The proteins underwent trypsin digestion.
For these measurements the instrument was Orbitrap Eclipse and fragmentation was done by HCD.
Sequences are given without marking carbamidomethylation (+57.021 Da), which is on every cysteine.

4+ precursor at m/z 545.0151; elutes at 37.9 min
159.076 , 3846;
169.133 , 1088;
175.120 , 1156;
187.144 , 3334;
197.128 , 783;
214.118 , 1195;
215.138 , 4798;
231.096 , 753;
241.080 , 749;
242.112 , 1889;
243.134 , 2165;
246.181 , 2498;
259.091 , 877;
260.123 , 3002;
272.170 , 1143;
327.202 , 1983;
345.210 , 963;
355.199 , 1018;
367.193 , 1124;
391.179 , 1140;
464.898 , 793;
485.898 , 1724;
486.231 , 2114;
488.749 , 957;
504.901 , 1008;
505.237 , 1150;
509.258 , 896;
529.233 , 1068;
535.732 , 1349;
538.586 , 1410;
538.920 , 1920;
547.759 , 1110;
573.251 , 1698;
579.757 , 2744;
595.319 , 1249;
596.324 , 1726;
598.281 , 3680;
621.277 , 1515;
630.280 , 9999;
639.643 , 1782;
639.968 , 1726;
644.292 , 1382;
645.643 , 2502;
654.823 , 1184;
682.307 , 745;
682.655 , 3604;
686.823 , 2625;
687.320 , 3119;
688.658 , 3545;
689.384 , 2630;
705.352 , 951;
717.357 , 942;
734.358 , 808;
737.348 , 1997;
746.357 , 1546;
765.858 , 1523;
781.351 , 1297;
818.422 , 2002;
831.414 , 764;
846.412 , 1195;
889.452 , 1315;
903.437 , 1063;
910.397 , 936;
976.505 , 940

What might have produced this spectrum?
1. IEENSLKEEESAEGEKEVK (99%)

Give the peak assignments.
246.181 is y(2), 689.384 is y(6), 818.422 is y(7), 889.452 is y(8), 976.505 is y(9), 488.749 is y(9)(2+), 682.307 is y(12)(2+), 746.357 is y(13)(2+), 846.412 is y(15)(2+), 903.437 is y(16)(2+), 645.643 is y(17)(3+), 688.658 is y(18)(3+), 243.134 is b(2), 573.251 is b(5), 737.348 is y(13)-H2O(2+), 215.138 is a(2)

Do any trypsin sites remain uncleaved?
missed=2; after K7 and K16.